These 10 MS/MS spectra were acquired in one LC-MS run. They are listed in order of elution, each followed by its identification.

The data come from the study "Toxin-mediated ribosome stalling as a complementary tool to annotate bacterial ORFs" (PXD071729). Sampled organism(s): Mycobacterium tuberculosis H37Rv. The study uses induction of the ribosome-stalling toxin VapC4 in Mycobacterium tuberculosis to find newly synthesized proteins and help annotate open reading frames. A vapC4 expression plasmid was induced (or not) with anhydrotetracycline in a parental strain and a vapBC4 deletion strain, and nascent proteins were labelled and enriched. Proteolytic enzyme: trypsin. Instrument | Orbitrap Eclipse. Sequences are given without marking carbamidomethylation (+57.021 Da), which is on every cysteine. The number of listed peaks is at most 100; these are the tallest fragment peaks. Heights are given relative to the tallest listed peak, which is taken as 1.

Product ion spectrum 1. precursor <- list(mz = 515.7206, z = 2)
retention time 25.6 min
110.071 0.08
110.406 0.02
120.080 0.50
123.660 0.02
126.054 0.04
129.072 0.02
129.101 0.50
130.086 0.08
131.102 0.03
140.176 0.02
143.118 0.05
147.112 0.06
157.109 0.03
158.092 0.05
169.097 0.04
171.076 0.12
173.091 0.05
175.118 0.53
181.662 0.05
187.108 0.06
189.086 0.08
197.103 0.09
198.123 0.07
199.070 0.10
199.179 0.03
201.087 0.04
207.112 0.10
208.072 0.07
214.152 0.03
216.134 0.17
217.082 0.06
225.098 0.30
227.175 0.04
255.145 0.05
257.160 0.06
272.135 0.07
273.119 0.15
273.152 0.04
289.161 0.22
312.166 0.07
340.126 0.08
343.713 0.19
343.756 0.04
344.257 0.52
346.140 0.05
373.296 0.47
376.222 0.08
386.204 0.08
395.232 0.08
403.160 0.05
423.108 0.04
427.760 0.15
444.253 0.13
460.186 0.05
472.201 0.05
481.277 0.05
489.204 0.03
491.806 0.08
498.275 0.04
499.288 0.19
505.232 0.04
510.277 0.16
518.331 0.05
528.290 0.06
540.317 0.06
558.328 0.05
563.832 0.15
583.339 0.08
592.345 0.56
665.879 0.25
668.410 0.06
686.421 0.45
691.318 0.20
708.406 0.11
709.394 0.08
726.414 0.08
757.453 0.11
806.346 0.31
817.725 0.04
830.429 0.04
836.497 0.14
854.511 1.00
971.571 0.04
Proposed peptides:
1. SHDWTDNR, probability 0.99
PTMs: none
Formula: C42H59N15O16
Intensity explained: 19%
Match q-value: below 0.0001
Protein: Ribose-phosphate pyrophosphokinase (prs, P9WKE3)
Ions assigned: 110.071 immonium H; 157.109 y1-H2O; 158.092 y1-NH3; 175.118 y1; 197.103 a2; 225.098 b2; 272.135 y2-NH3; 289.161 y2; 340.126 b3; 472.201 y7^2; 505.232 y4; 691.318 y5; 806.346 y6

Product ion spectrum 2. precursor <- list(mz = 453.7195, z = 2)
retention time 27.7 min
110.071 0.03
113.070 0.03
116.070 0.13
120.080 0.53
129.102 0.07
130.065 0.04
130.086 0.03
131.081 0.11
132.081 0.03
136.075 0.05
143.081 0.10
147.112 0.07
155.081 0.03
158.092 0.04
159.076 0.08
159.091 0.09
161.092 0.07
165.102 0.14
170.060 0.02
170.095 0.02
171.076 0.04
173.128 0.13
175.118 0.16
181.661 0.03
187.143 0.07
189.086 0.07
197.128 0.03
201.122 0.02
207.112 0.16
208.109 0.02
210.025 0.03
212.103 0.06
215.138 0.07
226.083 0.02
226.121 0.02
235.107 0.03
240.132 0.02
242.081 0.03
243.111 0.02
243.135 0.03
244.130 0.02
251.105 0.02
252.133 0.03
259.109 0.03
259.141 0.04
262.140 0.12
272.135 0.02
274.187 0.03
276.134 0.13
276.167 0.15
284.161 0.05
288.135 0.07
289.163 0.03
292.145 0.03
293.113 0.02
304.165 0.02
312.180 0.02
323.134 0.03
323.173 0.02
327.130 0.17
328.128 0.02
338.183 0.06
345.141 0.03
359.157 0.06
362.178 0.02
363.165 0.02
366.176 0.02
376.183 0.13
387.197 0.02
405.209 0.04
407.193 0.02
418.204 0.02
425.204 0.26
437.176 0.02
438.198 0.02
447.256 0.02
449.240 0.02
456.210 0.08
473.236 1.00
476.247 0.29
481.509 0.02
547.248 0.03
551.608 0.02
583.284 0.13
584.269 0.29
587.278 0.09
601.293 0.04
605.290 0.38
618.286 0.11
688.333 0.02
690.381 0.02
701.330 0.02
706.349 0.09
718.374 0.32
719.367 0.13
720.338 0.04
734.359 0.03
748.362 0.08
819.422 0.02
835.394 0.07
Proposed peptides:
1. ASFQPNDK, probability 0.99
PTMs: none
Formula: C39H59N11O14
Intensity explained: 41%
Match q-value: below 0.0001
Protein: Putative fatty-acid--CoA ligase fadD25 (fadD25, P9WQ45)
Ions assigned: 120.080 immonium F; 129.102 y1-H2O; 130.086 y1-NH3; 131.081 a2; 147.112 y1; 159.076 b2; 244.130 y2-H2O; 262.140 y2; 288.135 b3-H2O; 292.145 y5-H2O^2; 327.130 int. PND; 359.157 y3-NH3; 363.165 int. SFQ; 366.176 y6-NH3^2; 376.183 y3; 418.204 y7^2; 456.210 y4-NH3; 473.236 y4; 583.284 y5-H2O; 584.269 y5-NH3; 601.293 y5; 748.362 y6; 835.394 y7

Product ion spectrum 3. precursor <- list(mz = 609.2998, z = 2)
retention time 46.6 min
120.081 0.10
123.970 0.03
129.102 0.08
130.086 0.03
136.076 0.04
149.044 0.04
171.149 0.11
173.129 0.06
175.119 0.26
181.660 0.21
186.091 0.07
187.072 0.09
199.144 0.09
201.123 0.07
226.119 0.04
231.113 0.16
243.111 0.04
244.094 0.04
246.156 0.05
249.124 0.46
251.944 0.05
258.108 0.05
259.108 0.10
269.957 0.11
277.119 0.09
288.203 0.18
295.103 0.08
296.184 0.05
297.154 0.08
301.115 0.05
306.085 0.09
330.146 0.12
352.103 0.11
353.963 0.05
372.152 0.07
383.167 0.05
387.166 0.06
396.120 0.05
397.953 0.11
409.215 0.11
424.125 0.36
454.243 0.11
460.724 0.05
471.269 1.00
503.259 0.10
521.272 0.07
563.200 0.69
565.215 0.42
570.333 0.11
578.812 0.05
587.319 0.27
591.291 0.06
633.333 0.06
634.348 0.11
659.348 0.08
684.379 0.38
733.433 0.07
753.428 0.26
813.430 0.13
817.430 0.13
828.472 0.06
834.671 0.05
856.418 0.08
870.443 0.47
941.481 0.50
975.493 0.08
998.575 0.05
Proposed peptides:
1. GNASAPM[Oxidation]AVDIR, probability 0.90
PTMs: oxidation on M7
Formula: C49H84N16O18S
Intensity explained: 18%
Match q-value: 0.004
Protein: Possible acyl-CoA dehydrogenase FadE16 (fadE16, O53926)
Ions assigned: 175.119 y1; 243.111 b3; 288.203 y2; 330.146 b4; 383.167 b5-H2O; 409.215 y7^2; 753.428 y7-CH4SO; 817.430 y7; 870.443 y8-H2O; 975.493 y9

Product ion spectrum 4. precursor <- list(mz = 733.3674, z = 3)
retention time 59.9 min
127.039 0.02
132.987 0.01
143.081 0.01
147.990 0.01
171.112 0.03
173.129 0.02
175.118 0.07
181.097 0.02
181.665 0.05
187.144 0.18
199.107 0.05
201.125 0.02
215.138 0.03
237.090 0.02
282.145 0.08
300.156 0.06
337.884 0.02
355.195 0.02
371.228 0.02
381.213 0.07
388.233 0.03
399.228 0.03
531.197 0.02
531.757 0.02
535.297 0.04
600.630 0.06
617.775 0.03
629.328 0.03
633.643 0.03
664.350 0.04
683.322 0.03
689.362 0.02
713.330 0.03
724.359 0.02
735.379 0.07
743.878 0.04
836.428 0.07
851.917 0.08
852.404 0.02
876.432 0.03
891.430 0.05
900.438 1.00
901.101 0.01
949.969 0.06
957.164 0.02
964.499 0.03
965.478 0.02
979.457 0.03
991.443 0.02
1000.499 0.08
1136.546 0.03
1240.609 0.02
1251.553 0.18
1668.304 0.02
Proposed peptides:
1. TPTVPSETQPAGRPLAMSSDR, probability 0.90
PTMs: none
Formula: C91H152N28O33S
Intensity explained: 59%
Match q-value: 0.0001
Protein: Siderophore exporter MmpL4 (mmpL4, P9WJV3)
Ions assigned: 171.112 a2; 173.129 int. TV-CO; 175.118 y1; 181.097 b2-H2O; 199.107 b2; 201.125 int. TV; 282.145 b3-H2O; 300.156 b3; 371.228 a4; 381.213 b4-H2O; 399.228 b4; 629.328 y12^2; 743.878 y14^2; 851.917 y16^2; 876.432 y8; 891.430 y17-H2O^2; 900.438 y17^2; 949.969 y18^2; 1000.499 y19^2; 1240.609 y12-NH3
Likely co-fragmented peptide: TLDGDQTAEFGGVR, 2+, precursor 733.35. Ions: 215.138 b2; 388.233 y4; 535.297 y5; 735.379 y7; 836.428 y8

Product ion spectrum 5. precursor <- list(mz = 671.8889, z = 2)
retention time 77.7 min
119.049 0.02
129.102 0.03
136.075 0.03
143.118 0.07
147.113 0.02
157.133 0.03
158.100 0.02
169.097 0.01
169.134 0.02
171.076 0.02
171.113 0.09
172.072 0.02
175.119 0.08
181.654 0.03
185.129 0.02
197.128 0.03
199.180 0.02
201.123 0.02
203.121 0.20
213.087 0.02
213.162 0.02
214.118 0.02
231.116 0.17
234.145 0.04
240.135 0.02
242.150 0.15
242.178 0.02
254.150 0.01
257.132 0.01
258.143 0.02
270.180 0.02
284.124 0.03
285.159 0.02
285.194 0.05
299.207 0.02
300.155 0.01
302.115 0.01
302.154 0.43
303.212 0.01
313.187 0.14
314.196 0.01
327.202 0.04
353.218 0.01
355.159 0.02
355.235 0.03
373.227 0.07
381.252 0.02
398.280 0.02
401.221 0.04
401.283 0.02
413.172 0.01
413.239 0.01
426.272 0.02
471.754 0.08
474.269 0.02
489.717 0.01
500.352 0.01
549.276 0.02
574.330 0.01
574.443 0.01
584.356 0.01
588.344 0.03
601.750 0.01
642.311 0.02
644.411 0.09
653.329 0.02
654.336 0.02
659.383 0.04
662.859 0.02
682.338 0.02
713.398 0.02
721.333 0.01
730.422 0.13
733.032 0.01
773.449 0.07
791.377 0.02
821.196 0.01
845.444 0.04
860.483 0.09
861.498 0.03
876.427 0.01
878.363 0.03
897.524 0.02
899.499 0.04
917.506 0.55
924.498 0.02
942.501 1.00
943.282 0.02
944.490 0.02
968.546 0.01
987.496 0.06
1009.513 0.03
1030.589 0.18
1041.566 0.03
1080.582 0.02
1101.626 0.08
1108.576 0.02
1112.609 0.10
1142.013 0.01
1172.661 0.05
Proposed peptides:
1. VAAAIGSEGSVLLR, probability 0.99
PTMs: none
Formula: C58H103N17O19
Intensity explained: 53%
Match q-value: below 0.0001
Protein: histidine kinase (Rv3365c, Q93IG6)
Ions assigned: 143.118 a2; 157.133 int. AI-CO; 171.113 b2; 175.119 y1; 185.129 int. AI; 213.162 int. VL; 214.118 int. AAA; 240.135 int. IGS-H2O; 242.150 b3; 258.143 int. IGS; 285.194 a4; 313.187 b4; 327.202 int. AAAI; 401.283 y3; 426.272 b5; 500.352 y4; 644.411 y6; 773.449 y7; 860.483 y8; 899.499 y9-H2O; 917.506 y9; 942.501 b11; 1030.589 y10; 1101.626 y11; 1172.661 y12
Likely co-fragmented peptide: MVAVPDAASIAAAR, 2+, precursor 671.86. Ions: 231.116 b2; 302.154 b3; 401.221 b4; 588.344 y6; 659.383 y7; 730.422 y8; 845.444 y9; 1041.566 y11; 1112.609 y12

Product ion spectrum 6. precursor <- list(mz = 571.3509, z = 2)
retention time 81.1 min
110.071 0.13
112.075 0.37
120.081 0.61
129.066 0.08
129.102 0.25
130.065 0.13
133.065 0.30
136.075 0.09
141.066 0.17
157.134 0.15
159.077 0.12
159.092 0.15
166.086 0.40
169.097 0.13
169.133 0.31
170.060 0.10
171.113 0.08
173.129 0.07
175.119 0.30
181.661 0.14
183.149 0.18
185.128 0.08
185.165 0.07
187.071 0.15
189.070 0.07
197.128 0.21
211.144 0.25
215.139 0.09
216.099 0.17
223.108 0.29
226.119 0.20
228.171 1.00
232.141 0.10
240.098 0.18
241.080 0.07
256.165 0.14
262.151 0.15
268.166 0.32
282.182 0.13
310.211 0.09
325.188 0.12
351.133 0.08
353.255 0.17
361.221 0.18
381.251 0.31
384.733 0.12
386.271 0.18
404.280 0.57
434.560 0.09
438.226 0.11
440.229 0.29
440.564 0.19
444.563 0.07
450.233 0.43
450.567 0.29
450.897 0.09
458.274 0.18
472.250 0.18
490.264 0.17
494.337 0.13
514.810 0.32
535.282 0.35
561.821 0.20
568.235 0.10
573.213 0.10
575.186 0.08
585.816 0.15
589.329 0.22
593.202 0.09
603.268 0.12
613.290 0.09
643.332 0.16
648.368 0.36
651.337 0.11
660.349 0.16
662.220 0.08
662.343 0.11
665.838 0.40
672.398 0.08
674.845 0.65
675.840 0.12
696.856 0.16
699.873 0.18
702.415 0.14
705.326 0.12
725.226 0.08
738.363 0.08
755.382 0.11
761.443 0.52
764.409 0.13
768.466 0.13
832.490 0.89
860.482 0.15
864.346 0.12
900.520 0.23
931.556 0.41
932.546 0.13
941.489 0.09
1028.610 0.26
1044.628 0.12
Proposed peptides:
1. IPVALLTTTGR, probability 0.99
PTMs: none
Formula: C51H92N14O15
Intensity explained: 25%
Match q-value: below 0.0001
Protein: Deazaflavin-dependent nitroreductase (ddn, P9WP15)
Ions assigned: 175.119 y1; 183.149 a2; 211.144 b2; 232.141 y2; 268.166 int. PVA; 310.211 b3; 353.255 a4; 381.251 b4; 494.337 b5; 514.810 y10^2; 535.282 y5; 648.368 y6; 761.443 y7; 832.490 y8; 931.556 y9; 1028.610 y10

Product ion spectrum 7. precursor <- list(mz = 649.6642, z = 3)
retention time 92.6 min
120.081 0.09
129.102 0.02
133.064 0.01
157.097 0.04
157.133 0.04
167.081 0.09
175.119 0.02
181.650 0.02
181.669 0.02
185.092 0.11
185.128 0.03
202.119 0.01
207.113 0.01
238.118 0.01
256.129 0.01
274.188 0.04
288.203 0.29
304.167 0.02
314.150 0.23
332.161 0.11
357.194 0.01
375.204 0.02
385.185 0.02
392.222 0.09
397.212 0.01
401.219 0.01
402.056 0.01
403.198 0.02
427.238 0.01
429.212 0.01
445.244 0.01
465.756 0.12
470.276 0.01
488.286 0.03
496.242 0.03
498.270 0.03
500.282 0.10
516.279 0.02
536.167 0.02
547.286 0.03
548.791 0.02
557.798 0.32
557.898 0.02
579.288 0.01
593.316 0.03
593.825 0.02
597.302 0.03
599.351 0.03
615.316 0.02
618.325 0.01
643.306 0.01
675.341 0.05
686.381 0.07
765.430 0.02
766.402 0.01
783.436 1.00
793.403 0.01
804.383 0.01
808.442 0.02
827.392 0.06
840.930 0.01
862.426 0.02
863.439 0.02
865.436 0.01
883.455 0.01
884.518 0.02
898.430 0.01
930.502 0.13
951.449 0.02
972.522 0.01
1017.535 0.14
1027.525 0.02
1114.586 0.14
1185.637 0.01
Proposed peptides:
1. GKPLADAETIFEGAGTDVR, probability 0.90
PTMs: none
Formula: C84H135N23O30
Intensity explained: 7%
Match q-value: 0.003
Protein: Probable peptidase (Rv0457c, O07178)
Ions assigned: 120.081 immonium F; 175.119 y1; 274.188 y2; 547.286 y5; 618.325 y6; 675.341 y7; 804.383 y8; 865.436 b9-H2O; 883.455 b9; 951.449 y9
Likely co-fragmented peptide: IAPSFPSVPDLR, 2+, precursor 649.86. Ions: 185.128 b2; 288.203 y2; 500.282 y4; 516.279 b5; 599.351 y5; 686.381 y6; 783.436 y7; 930.502 y8; 1017.535 y9; 1114.586 y10

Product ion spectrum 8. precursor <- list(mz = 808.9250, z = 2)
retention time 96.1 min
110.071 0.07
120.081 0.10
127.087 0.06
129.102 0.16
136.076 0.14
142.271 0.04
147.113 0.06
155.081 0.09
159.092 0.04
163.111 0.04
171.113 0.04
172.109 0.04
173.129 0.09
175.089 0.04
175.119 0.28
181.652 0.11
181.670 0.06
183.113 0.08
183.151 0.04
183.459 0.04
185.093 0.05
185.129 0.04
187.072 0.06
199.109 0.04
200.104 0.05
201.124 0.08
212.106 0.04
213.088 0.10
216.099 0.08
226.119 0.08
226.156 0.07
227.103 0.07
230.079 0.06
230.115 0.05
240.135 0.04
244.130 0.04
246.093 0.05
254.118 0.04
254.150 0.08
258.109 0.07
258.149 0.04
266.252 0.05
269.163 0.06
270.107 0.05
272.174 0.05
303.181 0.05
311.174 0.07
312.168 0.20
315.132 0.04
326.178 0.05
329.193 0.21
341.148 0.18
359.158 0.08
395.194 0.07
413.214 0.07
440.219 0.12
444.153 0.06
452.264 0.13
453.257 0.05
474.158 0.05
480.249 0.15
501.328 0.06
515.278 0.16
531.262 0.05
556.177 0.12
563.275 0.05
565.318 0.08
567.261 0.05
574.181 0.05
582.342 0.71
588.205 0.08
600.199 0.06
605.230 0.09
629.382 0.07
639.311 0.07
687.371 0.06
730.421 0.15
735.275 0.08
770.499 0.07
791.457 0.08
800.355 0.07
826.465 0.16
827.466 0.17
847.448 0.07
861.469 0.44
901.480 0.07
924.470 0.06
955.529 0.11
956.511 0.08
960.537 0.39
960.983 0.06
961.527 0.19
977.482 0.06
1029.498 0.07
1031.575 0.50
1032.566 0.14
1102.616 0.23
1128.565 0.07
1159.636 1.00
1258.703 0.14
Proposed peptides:
1. AGETVGAAVMTAAVAAAR, probability 0.99
PTMs: none
Formula: C67H117N21O23S
Intensity explained: 37%
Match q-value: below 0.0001
Protein: UDP-N-acetylmuramoylalanine--D-glutamate ligase (murD, P9WJL5)
Ions assigned: 175.119 y1; 200.104 int. GAA; 226.119 int. TAA-H2O; 230.115 a3; 240.135 int. TVG-H2O; 244.130 int. TAA; 258.109 b3; 258.149 int. TVG; 341.148 b4-H2O; 359.158 b4; 440.219 b5-H2O; 629.382 y7; 639.311 b8-H2O; 730.421 y8; 861.469 y9; 960.537 y10; 1031.575 y11; 1102.616 y12; 1159.636 y13; 1258.703 y14

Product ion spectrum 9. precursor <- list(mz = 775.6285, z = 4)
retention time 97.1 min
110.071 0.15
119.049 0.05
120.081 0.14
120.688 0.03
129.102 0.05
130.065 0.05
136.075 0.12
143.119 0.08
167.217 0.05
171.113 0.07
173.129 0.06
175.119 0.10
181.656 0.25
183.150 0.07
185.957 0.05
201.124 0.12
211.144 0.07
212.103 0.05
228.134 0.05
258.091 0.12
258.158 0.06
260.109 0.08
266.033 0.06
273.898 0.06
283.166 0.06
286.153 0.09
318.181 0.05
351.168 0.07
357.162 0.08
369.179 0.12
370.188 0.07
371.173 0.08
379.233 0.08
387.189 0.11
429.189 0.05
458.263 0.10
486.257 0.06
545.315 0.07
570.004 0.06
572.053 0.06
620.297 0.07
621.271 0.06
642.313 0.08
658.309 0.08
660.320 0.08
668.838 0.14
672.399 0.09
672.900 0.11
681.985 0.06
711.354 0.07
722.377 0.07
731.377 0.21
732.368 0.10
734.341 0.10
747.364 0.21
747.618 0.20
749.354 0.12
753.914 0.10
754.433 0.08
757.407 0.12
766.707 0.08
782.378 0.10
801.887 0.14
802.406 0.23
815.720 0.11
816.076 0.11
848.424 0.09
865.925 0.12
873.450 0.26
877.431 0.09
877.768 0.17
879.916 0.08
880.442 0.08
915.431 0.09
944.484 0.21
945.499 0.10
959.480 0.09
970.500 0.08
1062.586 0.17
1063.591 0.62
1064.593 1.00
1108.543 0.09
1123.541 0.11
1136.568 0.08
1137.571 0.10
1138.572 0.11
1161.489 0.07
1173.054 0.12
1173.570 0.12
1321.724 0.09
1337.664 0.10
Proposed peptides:
1. LPCVWVVDVDSVQHEPSAHAAAADVEAAR, probability 0.99
PTMs: only the fixed ones
Formula: C134H207N39O44S
Intensity explained: 33%
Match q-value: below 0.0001
Protein: Glutamyl-tRNA reductase (hemA, P9WMP7)
Ions assigned: 110.071 immonium H; 175.119 y1; 183.150 a2; 211.144 b2; 357.162 int. PCV; 371.173 b3; 545.315 y5; 620.297 y13^2; 642.313 y6-H2O; 660.320 y6; 668.838 y14^2; 731.377 y7; 747.364 y28^4; 747.618 y28^4 13C; 749.354 y22^3; 766.707 b21^3; 782.378 y23^3; 801.887 y16^2; 802.406 y8; 865.925 y17^2; 873.450 y9; 877.431 y25^3; 877.768 y25^3 13C; 915.431 y18^2; 944.484 y10; 1123.541 y22^2; 1173.054 y23^2

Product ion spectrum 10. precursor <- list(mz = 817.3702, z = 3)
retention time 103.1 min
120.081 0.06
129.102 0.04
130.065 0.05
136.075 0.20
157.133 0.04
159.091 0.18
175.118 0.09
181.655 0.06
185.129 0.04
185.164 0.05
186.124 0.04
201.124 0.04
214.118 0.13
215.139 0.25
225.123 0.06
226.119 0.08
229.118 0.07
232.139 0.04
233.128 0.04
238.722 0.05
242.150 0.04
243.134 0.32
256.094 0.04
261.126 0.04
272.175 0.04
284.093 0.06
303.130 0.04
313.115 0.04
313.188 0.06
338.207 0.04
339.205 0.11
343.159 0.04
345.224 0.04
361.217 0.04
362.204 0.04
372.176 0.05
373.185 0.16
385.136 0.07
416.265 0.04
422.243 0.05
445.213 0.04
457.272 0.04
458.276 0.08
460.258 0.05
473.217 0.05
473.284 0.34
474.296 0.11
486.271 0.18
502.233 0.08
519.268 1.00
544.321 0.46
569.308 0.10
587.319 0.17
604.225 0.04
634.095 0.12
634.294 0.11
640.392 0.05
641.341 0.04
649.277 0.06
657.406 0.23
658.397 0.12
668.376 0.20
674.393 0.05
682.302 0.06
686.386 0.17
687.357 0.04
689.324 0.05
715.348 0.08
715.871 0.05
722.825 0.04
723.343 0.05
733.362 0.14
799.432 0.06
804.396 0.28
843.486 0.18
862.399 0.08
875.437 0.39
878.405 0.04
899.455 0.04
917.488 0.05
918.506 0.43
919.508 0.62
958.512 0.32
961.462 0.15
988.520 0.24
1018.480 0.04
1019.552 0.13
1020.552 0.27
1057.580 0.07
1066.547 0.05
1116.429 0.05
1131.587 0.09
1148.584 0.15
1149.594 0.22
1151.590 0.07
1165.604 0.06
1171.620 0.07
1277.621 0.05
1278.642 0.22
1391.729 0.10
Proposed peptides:
1. DSQTGDGPDDAGYNVDWLAGAIGR, probability 0.99
PTMs: none
Formula: C103H152N30O40
Intensity explained: 23%
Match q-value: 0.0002
Protein: 2-oxoadipate dioxygenase/decarboxylase (Rv3292, P9WL01)
Ions assigned: 136.075 immonium Y; 159.091 immonium W; 175.118 y1; 232.139 y2; 242.150 int. LAG; 303.130 a3; 313.115 b3-H2O; 313.188 int. LAGA; 345.224 y3; 385.136 int. DGPD; 416.265 y4; 422.243 y8^2; 473.284 y5; 544.321 y6; 604.225 b6; 657.406 y7; 687.357 y13-H2O^2; 843.486 y8; 958.512 y9; 1057.580 y10; 1116.429 b12; 1171.620 y11; 1391.729 y13
Likely co-fragmented peptide: ELLEETPFAELSVR, 2+, precursor 816.93. Ions: 243.134 b2; 361.217 y3; 715.348 b6; 918.506 y8; 1019.552 y9